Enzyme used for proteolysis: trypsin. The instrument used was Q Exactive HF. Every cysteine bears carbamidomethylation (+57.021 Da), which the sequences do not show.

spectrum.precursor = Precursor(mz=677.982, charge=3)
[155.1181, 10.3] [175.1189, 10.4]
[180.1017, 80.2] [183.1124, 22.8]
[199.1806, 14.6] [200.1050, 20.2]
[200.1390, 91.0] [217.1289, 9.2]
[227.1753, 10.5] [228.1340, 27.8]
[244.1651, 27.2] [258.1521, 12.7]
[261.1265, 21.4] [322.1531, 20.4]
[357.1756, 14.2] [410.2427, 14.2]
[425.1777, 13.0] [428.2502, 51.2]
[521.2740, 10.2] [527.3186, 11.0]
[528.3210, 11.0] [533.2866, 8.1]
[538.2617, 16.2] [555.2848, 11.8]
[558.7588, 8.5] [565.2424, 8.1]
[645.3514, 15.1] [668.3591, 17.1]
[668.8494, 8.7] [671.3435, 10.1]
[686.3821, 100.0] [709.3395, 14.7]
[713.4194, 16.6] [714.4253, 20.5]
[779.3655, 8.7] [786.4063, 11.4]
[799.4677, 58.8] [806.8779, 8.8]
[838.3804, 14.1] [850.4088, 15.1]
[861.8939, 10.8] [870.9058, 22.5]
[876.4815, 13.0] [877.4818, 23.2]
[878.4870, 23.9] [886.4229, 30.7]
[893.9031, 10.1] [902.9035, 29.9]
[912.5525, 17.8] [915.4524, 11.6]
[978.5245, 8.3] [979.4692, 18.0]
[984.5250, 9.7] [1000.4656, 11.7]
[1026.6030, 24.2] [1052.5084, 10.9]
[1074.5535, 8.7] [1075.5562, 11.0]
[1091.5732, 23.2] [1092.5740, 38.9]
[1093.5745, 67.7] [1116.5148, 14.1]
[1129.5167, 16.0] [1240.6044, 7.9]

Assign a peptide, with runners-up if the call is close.
NLEEETSLHEATLQDM[Oxidation]R 0.99

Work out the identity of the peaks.
* 175.1189 = y1
* 200.1390 = a2
* 228.1340 = b2
* 322.1531 = y2
* 357.1756 = b3
* 558.7588 = y9^2
* 565.2424 = y4
* 709.3395 = y12^2
* 779.3655 = y6
* 786.4063 = y7-64
* 838.3804 = y14^2
* 850.4088 = y7
* 870.9058 = y15-64^2
* 893.9031 = y15-18^2
* 902.9035 = y15^2
* 915.4524 = y8-64
* 1052.5084 = y9-64
* 1116.5148 = y9
Further peaks fit a co-eluting peptide: GAAQNIIPAATGAAK, 2+, precursor 677.38. Ions: b6 555.2848, y8 686.3821, y9 799.4677, y10 912.5525